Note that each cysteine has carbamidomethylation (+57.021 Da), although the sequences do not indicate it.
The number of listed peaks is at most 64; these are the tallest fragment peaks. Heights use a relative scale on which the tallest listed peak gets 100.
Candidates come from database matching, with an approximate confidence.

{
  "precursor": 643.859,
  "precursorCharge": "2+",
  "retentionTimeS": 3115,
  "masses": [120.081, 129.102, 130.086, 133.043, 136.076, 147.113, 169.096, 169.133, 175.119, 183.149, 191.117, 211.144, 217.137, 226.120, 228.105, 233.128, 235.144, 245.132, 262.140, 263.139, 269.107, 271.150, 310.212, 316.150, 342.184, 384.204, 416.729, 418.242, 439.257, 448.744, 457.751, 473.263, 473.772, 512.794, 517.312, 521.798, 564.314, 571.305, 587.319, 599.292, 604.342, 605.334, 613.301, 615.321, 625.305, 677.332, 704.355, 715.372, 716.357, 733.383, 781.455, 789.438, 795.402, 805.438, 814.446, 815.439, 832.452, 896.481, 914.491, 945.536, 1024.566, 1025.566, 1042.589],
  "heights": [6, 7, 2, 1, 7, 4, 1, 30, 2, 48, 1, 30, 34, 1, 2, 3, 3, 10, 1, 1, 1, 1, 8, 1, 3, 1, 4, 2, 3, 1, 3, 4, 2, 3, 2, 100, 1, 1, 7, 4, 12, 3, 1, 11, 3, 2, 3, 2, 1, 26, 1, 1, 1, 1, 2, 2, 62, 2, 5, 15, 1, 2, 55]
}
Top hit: LMPIVESVRDK
Confidence: 99%
Alternatives: -
Calculated monoisotopic mass: 1285.7064 Da
Source protein: Apolipoprotein A-I (LOC127362115, A0A8P4GDQ8)
Termini: one end was not made by the enzyme
Stretches of unproven order: none
Ions assigned: 147.113 = y1, 262.140 = y2, 418.242 = y3, 517.312 = y4, 604.342 = y5, 733.383 = y6, 832.452 = y7, 416.729 = y7^2, 945.536 = y8, 1042.589 = y9, 521.798 = y9^2, 587.319 = y10^2, 245.132 = b2, 342.184 = b3, 129.102 = y1-H2O, 130.086 = y1-NH3, 715.372 = y6-H2O, 716.357 = y6-NH3, 814.446 = y7-H2O, 512.794 = y9-H2O^2, 217.137 = a2, 183.149 = int(PI-CO), 211.144 = int(PI), 310.212 = int(PIV), 316.150 = int(VES), 439.257 = int(PIVE)

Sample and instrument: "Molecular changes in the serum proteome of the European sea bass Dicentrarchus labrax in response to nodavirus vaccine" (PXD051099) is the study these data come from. The origin of the sample is Dicentrarchus labrax. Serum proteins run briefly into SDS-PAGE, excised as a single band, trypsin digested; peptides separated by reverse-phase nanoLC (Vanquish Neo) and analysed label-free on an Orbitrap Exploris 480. Experimental condition: material: blood serum. Protein digestion was performed with trypsin. Acquisition instrument: Orbitrap Exploris 480.